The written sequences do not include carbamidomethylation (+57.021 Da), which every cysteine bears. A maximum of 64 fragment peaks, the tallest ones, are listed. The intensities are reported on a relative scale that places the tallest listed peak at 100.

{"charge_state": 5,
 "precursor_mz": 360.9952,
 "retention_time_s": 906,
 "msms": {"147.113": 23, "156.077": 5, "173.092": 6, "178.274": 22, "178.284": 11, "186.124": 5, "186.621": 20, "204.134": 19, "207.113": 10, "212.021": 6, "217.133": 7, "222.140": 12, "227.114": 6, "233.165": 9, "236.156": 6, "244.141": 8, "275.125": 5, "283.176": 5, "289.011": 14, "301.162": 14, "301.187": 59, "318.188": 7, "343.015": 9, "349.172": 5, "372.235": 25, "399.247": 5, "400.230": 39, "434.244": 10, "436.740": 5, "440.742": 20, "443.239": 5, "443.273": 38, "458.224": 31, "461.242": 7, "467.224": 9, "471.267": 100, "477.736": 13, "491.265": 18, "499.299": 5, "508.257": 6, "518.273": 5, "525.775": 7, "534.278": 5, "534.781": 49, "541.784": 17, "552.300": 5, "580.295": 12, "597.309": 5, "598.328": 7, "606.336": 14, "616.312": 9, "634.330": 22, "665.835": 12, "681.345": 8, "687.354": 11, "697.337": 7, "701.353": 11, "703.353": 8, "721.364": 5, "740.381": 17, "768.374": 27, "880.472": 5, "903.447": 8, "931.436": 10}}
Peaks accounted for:
147.11,y1 +K
204.13,y2 +G
301.19,y3 +P
880.47,y8
440.74,y8++
491.27,y9++ +T
534.78,y10++ +S
616.31,y11++ +Y
400.23,b4
499.30,b5 +V
461.24,b9++
186.12,y2-H2O
283.18,y3-H2O
525.78,y10-H2O++
721.36,y14-NH3++
372.24,a4
301.16,internal SRG
443.24,internal RTNA
Ranked matches:
- VSRGVAYSTHRTNAPGK | firm
Modifications: none
Elemental formula: C76H125N27O24
Precursor error: +0.3 ppm
Explained intensity: 35%
Cleavages seen: 9 of 16
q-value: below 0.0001
Species: Homo sapiens
Observed mass: 1799.940 Da

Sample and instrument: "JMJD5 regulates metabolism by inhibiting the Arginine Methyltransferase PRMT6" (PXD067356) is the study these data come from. Species listed for the study: Homo sapiens and Mus musculus. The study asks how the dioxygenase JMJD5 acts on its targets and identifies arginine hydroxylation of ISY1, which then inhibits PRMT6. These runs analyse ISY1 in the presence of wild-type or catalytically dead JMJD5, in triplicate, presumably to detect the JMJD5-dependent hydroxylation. Sample conditions: genotype: JMJD5 catalytically dead mutant. Proteins were cut into peptides with trypsin. The measurements used Orbitrap Fusion Lumos as the mass spectrometer and HCD for fragmentation.